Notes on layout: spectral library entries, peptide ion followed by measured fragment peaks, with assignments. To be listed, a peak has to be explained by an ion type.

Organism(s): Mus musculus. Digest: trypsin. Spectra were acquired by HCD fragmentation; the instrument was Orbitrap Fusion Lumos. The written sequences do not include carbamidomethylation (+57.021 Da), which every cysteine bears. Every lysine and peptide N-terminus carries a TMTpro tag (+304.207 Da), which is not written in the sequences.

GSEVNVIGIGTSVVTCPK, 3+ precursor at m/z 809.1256
mz=171.11, abundance=31, ion=int. IG;
mz=214.12, abundance=50, ion=int. VN;
mz=262.09, abundance=31, ion=int. TC;
mz=274.69, abundance=43, ion=y2 2+;
mz=305.21, abundance=95, ion=whole tag;
mz=354.71, abundance=35, ion=y3 2+;
mz=451.32, abundance=202, ion=y1;
mz=548.37, abundance=999, ion=y2;
mz=578.31, abundance=154, ion=b3;
mz=677.38, abundance=160, ion=b4;
mz=708.40, abundance=203, ion=y3;
mz=791.42, abundance=600, ion=b5;
mz=862.50, abundance=63, ion=a6;
mz=890.49, abundance=631, ion=b6;
mz=908.52, abundance=279, ion=y5;
mz=1003.57, abundance=327, ion=b7;
mz=1060.60, abundance=392, ion=b8;
mz=1094.62, abundance=38, ion=y7;
mz=1173.68, abundance=101, ion=b9
ID confidence: secure, 99%

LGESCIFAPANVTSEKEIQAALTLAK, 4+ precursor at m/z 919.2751
mz=120.08, abundance=337, ion=imm(F);
mz=169.10, abundance=101, ion=int. AP;
mz=283.14, abundance=257, ion=int. PAN;
mz=305.21, abundance=145, ion=whole tag;
mz=354.18, abundance=54, ion=int. APAN;
mz=382.21, abundance=162, ion=int. PANV;
mz=418.30, abundance=155, ion=b1;
mz=451.32, abundance=721, ion=y1;
mz=483.26, abundance=124, ion=int. PANVT;
mz=522.36, abundance=999, ion=y2;
mz=604.36, abundance=200, ion=b3;
mz=635.44, abundance=288, ion=y3;
mz=691.39, abundance=115, ion=b4;
mz=736.49, abundance=352, ion=y4;
mz=750.43, abundance=65, ion=int. TSEK;
mz=778.42, abundance=62, ion=int. SEKE;
mz=833.41, abundance=50, ion=b5-H2O;
mz=849.57, abundance=162, ion=y5;
mz=851.43, abundance=518, ion=b5;
mz=964.51, abundance=588, ion=b6;
mz=991.65, abundance=76, ion=y7;
mz=1056.13, abundance=69, ion=y14 2+;
mz=1111.58, abundance=460, ion=b7;
mz=1182.62, abundance=743, ion=b8;
mz=1213.14, abundance=61, ion=b17-NH3 2+;
mz=1221.65, abundance=145, ion=b17 2+;
mz=1246.73, abundance=122, ion=y18 2+;
mz=1278.20, abundance=83, ion=b18 2+
ID confidence: secure, 99%

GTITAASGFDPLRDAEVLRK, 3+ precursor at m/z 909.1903
mz=305.21, abundance=76, ion=whole tag;
mz=362.24, abundance=42, ion=b1;
mz=451.32, abundance=172, ion=y1;
mz=463.29, abundance=52, ion=b2;
mz=482.27, abundance=25, ion=int. DPLR;
mz=510.33, abundance=31, ion=y6 2+;
mz=548.37, abundance=68, ion=a3;
mz=576.37, abundance=48, ion=b3;
mz=677.42, abundance=58, ion=b4;
mz=742.45, abundance=167, ion=y10-NH3 2+;
mz=748.45, abundance=52, ion=b5;
mz=750.96, abundance=999, ion=y10 2+;
mz=819.49, abundance=45, ion=b6;
mz=819.57, abundance=42, ion=y4;
mz=903.52, abundance=102, ion=prec-NH3 3+;
mz=903.85, abundance=269, ion=prec-NH3 3+ isotope;
mz=906.52, abundance=28, ion=b7;
mz=1019.65, abundance=100, ion=y6;
mz=1134.68, abundance=31, ion=y7;
mz=1225.64, abundance=203, ion=b10;
mz=1483.90, abundance=33, ion=y10-NH3;
mz=1500.92, abundance=97, ion=y10
ID confidence: secure, 99%